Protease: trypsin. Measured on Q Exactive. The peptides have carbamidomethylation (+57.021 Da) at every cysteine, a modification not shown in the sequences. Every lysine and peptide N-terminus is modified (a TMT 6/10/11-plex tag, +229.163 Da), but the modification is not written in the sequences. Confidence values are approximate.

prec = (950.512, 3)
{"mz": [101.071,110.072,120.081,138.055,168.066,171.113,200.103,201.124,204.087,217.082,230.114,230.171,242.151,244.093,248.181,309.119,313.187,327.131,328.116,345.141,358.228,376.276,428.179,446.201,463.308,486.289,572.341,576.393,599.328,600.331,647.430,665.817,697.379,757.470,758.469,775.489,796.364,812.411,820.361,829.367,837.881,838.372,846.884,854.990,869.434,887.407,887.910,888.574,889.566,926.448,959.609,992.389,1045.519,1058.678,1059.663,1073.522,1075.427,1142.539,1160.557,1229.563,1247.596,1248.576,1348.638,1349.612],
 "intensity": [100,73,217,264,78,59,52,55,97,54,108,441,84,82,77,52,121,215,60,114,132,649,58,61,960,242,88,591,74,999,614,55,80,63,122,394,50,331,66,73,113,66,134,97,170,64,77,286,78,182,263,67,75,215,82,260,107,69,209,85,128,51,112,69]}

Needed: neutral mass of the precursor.
First m/z − 1.00728, then × 3: 2848.514 Da.

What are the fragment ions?
ion	m/z
imm. Q	101.071
imm. F	120.081
int. VA	171.113
int. QA	200.103
int. TV	201.124
int. DT	217.082
int. TQ	230.114
tag ion	230.171
int. LQ	242.151
int. QD	244.093
int. ALQ	313.187
int. NPN[Deamidated]	327.131
int. TQD	345.141
b1+	358.228
y1+	376.276
y2+	463.308
b2+	486.289
a3+	572.341
y3+	576.393
b3+	600.331
y4+	647.430
b4+	697.379
y5-NH3+	758.469
y5+	775.489
b5+	812.411
b6+	869.434
y6+	888.574
b7+	926.448
y7+	959.609
y8+	1058.678
b8+	1073.522
b9-H2O+	1142.539
b9+	1160.557
b10+	1247.596
b11+	1348.638

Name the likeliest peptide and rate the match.
1. QQNPN[Deamidated]GGFSSTQDTVVALQALSK, probability 0.98

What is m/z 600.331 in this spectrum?
For m/z 600.331, the assignment is b3+: the first 3 residues (QQN), charge 1+.

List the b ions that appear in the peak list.
b1, b2, b3, b4, b5, b6, b7, b8, b9, b10 and b11.

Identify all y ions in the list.
y1, y2, y3, y4, y5, y6, y7 and y8.

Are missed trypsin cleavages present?
Missed sites: 0.